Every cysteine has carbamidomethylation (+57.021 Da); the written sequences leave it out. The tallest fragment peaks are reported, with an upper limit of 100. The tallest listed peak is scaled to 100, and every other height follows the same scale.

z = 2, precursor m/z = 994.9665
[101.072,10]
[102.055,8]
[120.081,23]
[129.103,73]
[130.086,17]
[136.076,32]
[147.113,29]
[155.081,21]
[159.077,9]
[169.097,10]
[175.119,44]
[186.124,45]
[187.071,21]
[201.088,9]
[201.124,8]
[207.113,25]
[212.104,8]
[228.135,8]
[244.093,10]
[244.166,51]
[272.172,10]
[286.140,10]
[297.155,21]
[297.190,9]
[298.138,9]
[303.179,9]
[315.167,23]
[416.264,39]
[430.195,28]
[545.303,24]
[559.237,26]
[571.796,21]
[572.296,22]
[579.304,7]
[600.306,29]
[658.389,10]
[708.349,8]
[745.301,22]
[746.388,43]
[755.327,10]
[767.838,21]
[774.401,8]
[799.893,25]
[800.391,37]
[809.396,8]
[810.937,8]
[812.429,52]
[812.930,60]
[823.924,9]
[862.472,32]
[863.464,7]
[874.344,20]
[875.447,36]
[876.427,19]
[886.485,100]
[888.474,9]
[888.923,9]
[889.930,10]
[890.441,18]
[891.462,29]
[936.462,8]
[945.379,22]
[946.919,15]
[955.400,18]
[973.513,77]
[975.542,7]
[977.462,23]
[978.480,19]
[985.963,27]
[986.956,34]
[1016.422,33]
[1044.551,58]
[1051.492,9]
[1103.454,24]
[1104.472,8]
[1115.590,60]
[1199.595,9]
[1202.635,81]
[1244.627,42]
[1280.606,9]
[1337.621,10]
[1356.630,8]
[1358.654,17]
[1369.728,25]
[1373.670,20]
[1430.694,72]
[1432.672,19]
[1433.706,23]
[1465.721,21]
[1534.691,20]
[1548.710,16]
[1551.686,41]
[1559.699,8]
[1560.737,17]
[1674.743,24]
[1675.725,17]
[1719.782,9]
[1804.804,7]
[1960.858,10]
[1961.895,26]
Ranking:
1. GKEDEGEEAASPMLQ[Deamidated]IQR - 0.99
PTMs: deamidation on Q15 | Chemical formula: C81H133N23O33S | Calculated monoisotopic mass: 1987.9157 Da | Precursor error: +1.4 ppm | Intensity explained: 38% | Source protein: Cytoplasmic dynein 1 heavy chain 1 (DYNC1H1, Q14204) | Position in protein: 2400-2417 | Order not fixed by the main ion series: G1-K2, P12-M13
Assignments:
mz,ion
101.072,imm Q
102.055,imm E
169.097,b2-NH3
175.119,y1
186.124,b2
297.155,b3-H2O
298.138,b3-NH3
303.179,y2
315.167,b3
416.264,y3
430.195,b4
545.303,y4
559.237,b5
658.389,y5
745.301,b7
874.344,b8
886.485,y7
945.379,b9
973.513,y8
985.963,precursor-H2O^2
1016.422,b10
1044.551,y9
1103.454,b11
1115.590,y10
1244.627,y11
1373.670,y12
1430.694,y13

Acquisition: Organism: Homo sapiens. Conditions of this sample: material: cells; extract: HLA class I bound peptides (immunoprecipitation); fraction: SCX fraction 1. The peptide ions were fragmented by HCD.